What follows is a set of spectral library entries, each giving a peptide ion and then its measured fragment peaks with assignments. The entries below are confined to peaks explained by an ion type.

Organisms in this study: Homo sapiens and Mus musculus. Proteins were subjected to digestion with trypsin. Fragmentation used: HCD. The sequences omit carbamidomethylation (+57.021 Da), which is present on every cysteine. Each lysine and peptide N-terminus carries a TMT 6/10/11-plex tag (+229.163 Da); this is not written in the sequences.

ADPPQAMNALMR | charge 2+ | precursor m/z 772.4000
158.092  0.041 [y1-17]
175.119  0.157 [y1]
230.170  0.626 [intact tag]
273.212  0.118 [a1]
289.133  0.040 [y2-17]
301.207  0.170 [b1]
317.128  0.034 [AMN internal]
323.170  0.041 [PPQ internal]
388.240  0.031 [a2]
394.208  0.050 [PPQA internal]
416.234  1.000 [b2]
513.286  0.048 [b3]
525.245  0.037 [PPQAM internal]
738.397  0.038 [b5]
806.397  0.032 [y7]
809.428  0.037 [b6]
1111.539  0.064 [y10-17]
1128.557  0.366 [y10]
Conf.: high

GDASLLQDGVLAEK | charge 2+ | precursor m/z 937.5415
230.170  1.000 [intact tag]
259.197  0.052 [a1]
287.191  0.061 [b1]
376.275  0.744 [y1]
402.218  0.603 [b2]
445.260  0.071 [a3]
473.256  0.218 [b3]
505.318  0.372 [y2]
532.292  0.069 [a4]
560.288  0.495 [b4]
576.355  0.374 [y3]
645.376  0.253 [a5]
655.356  0.103 [b5-18]
673.371  0.569 [b5]
689.439  0.405 [y4]
786.455  0.456 [b6]
788.510  0.106 [y5]
845.529  0.652 [y6]
914.517  0.259 [b7]
928.524  0.181 [precursor-18(2+)]
960.556  0.209 [y7]
1029.541  0.678 [b8]
1071.586  0.092 [y8-17]
1086.562  0.297 [b9]
1088.610  0.223 [y8]
1157.639  0.124 [a10]
1185.631  0.220 [b10]
1201.694  0.182 [y9]
1298.715  0.141 [b11]
1401.821  0.055 [y11]
1472.858  0.087 [y12]
1498.794  0.127 [b13]
Conf.: fairly high